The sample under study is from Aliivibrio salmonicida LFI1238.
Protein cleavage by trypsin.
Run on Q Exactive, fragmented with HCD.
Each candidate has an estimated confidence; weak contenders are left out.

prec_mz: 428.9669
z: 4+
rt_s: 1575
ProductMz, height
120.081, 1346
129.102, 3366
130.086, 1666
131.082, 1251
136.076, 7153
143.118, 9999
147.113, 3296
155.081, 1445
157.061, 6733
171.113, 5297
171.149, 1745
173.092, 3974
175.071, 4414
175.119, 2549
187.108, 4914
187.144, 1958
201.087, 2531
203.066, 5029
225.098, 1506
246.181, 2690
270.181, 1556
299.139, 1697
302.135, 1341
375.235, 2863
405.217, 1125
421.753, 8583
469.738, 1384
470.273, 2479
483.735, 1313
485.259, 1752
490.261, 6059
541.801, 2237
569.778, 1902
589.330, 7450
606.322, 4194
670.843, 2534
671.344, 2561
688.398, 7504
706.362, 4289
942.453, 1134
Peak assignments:
| m/z | ion |
|---|---|
| 147.113 | y1+ |
| 246.181 | y2+ |
| 470.273 | y4+ |
| 485.259 | y8++ |
| 541.801 | y9++ |
| 606.322 | y10++ |
| 670.843 | y11++ |
| 706.362 | y12++ |
| 203.066 | b2+ |
| 302.135 | b3+ |
| 129.102 | y1-H2O+ |
| 130.086 | y1-NH3+ |
| 175.071 | a2+ |
| 671.344 | y11++ isotope |
Leading candidate: SDVAEELDRLDSHVK (confidence 99%)
Monoisotopic mass: 1711.8377 Da
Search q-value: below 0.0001
From protein: Outer membrane protein (VSAL_I0208, B6EPJ0)
Location: 212-226